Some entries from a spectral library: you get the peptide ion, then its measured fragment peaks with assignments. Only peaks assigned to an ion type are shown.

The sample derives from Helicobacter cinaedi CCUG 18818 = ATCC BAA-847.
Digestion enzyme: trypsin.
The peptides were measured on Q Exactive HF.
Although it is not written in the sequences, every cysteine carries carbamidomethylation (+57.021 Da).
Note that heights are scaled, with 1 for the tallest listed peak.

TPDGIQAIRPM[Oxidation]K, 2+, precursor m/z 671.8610
101.071 (I=0.03) (imm(Q)); 129.102 (I=0.22) (y1-H2O); 130.087 (I=0.04) (y1-NH3); 147.113 (I=0.08) (y1); 171.113 (I=0.34) (a2); 185.092 (I=0.06) (internal PD-CO); 199.108 (I=0.22) (b2); 213.087 (I=0.26) (internal PD); 242.151 (I=0.04) (internal IQ); 245.095 (I=0.04) (internal PM[Oxidation])
270.108 (I=0.24) (internal PDG); 286.139 (I=0.04) (a3); 296.124 (I=0.12) (b3-H2O); 314.135 (I=0.21) (b3); 327.203 (I=0.12) (y3-CH4SO); 353.144 (I=0.09) (b4-H2O); 371.155 (I=0.38) (b4); 383.193 (I=0.14) (internal PDGI); 391.199 (I=0.18) (y3); 430.243 (I=0.05) (y7²⁺)
456.245 (I=0.45) (a5); 466.227 (I=0.12) (b5-H2O); 469.291 (I=0.03) (internal QAIR); 483.305 (I=0.22) (y4-CH4SO); 484.239 (I=0.13) (b5); 511.251 (I=0.08) (internal PDGIQ); 515.300 (I=0.11) (y9²⁺); 540.810 (I=0.05) (y10-CH4SO²⁺); 547.302 (I=0.31) (y4); 572.809 (I=0.06) (y10²⁺)
589.339 (I=0.32) (y11-CH4SO²⁺); 594.291 (I=0.05) (b6-H2O); 596.391 (I=0.10) (y5-CH4SO); 612.826 (I=0.03) (y11-NH3²⁺); 621.336 (I=0.41) (y11²⁺); 639.863 (I=0.41) (p-CH4SO²⁺); 660.388 (I=0.22) (y5); 662.855 (I=0.06) (p-H2O²⁺); 663.352 (I=0.08) (p-NH3²⁺); 665.326 (I=0.06) (b7-H2O)
667.425 (I=0.23) (y6-CH4SO); 683.335 (I=0.06) (b7); 731.421 (I=0.57) (y6); 795.483 (I=0.59) (y7-CH4SO); 842.450 (I=0.08) (y7-NH3); 859.482 (I=1.00) (y7); 952.521 (I=0.17) (b9); 965.583 (I=0.23) (y9-CH4SO); 972.566 (I=0.11) (y8); 1029.582 (I=0.28) (y9)
1080.612 (I=0.26) (y10-CH4SO); 1127.583 (I=0.04) (y10-NH3); 1144.614 (I=0.30) (y10)
Est. probability: 99%

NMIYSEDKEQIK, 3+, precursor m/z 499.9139
101.071 (I=0.03) (imm(Q)); 102.055 (I=0.04) (imm(E)); 104.053 (I=0.13) (imm(M)); 129.102 (I=0.45) (y1-H2O); 130.086 (I=0.25) (y1-NH3); 136.076 (I=1.00) (imm(Y)); 147.113 (I=0.43) (y1); 189.086 (I=0.08) (internal SE-CO); 217.082 (I=0.08) (internal SE); 217.136 (I=0.20) (internal MI-CO)
218.095 (I=0.51) (a2); 223.107 (I=0.21) (internal YS-CO); 229.063 (I=0.16) (b2-NH3); 233.092 (I=0.05) (internal YS-H2O); 242.150 (I=0.03) (internal QI); 244.129 (I=0.05) (internal DK); 245.132 (I=0.06) (internal MI); 246.090 (I=0.19) (b2); 249.160 (I=0.41) (internal IY-CO); 251.103 (I=0.10) (internal YS)
260.196 (I=0.14) (y2); 277.154 (I=0.12) (internal IY); 314.686 (I=0.04) (y5-NH3²⁺); 323.200 (I=0.04) (y5²⁺); 332.107 (I=0.04) (internal SED); 359.174 (I=0.07) (b3); 371.230 (I=0.09) (y3-NH3); 380.713 (I=0.13) (y6²⁺); 388.253 (I=0.07) (y3); 436.232 (I=0.11) (y7-H2O²⁺)
445.238 (I=0.05) (y7²⁺); 479.745 (I=0.05) (y8-H2O²⁺); 488.751 (I=0.58) (y8²⁺); 495.173 (I=0.05) (internal YSED); 517.297 (I=0.19) (y4); 561.277 (I=0.10) (y9-H2O²⁺); 570.282 (I=0.86) (y9²⁺); 626.821 (I=0.17) (y10²⁺); 645.395 (I=0.23) (y5); 760.421 (I=0.32) (y6)
871.447 (I=0.05) (y7-H2O); 889.461 (I=0.26) (y7); 958.476 (I=0.07) (y8-H2O); 976.494 (I=0.68) (y8); 1139.551 (I=0.18) (y9)
Est. probability: 99%

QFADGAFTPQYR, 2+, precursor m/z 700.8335
101.071 (I=0.10) (a1); 120.081 (I=0.41) (imm(F)); 129.066 (I=0.07) (internal GA); 136.076 (I=0.08) (imm(Y)); 158.092 (I=0.06) (y1-NH3); 159.077 (I=0.04) (internal AD-CO); 173.056 (I=0.04) (internal DG); 175.119 (I=0.24) (y1); 187.071 (I=0.07) (internal AD); 219.113 (I=0.03) (internal FA)
226.119 (I=0.15) (internal PQ); 244.093 (I=0.33) (internal ADG); 248.139 (I=0.42) (a2); 258.123 (I=0.24) (b2-H2O); 259.106 (I=0.12) (b2-NH3); 276.133 (I=0.19) (b2); 315.129 (I=0.04) (internal ADGA); 321.156 (I=0.04) (y2-NH3); 329.158 (I=0.09) (b3-H2O); 330.144 (I=0.17) (b3-NH3)
338.183 (I=0.08) (y2); 347.170 (I=0.12) (b3); 389.182 (I=0.05) (internal PQY); 444.187 (I=0.25) (b4-H2O); 445.177 (I=0.10) (b4-NH3); 501.207 (I=0.04) (b5-H2O); 502.194 (I=0.30) (b5-NH3); 546.268 (I=0.26) (y4-NH3); 563.294 (I=0.87) (y4); 573.230 (I=0.07) (b6-NH3)
647.312 (I=0.04) (y5-NH3); 664.342 (I=0.44) (y5); 691.827 (I=0.30) (p-H2O²⁺); 811.410 (I=0.79) (y6); 882.449 (I=0.24) (y7); 922.442 (I=0.05) (y8-NH3); 939.469 (I=1.00) (y8); 1036.488 (I=0.05) (y9-H2O); 1054.496 (I=0.50) (y9); 1107.525 (I=0.06) (y10-H2O)
1125.532 (I=0.82) (y10); 1272.605 (I=0.09) (y11)
Est. probability: 99%

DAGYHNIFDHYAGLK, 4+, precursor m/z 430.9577
110.072 (I=0.72) (imm(H)); 120.081 (I=1.00) (imm(F)); 129.102 (I=0.48) (y1-H2O); 130.086 (I=0.44) (y1-NH3); 136.076 (I=0.50) (imm(Y)); 147.113 (I=0.48) (y1); 159.076 (I=0.80) (a2); 187.071 (I=0.14) (b2); 260.197 (I=0.08) (y2); 292.127 (I=0.11) (internal AGY)
317.219 (I=0.13) (y3); 344.694 (I=0.06) (y6²⁺); 358.151 (I=0.07) (internal GYH); 388.255 (I=0.20) (y4); 393.203 (I=0.06) (y10³⁺); 400.161 (I=0.08) (internal FDH); 402.205 (I=0.05) (y7²⁺); 438.891 (I=0.09) (y11³⁺); 472.197 (I=0.07) (internal GYHN); 475.739 (I=0.07) (y8²⁺)
512.257 (I=0.08) (y13³⁺); 551.319 (I=0.24) (y5); 649.322 (I=0.07) (y11-NH3²⁺); 688.381 (I=0.07) (y6); 803.404 (I=0.09) (y7)
Est. probability: 99%

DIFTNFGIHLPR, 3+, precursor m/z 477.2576
120.081 (I=0.58) (imm(F)); 201.123 (I=1.00) (a2); 272.172 (I=0.22) (y2); 385.254 (I=0.13) (y3); 522.313 (I=0.38) (y4); 692.420 (I=0.37) (y6); 839.478 (I=0.22) (y7); 953.525 (I=0.23) (y8)
Est. probability: 99%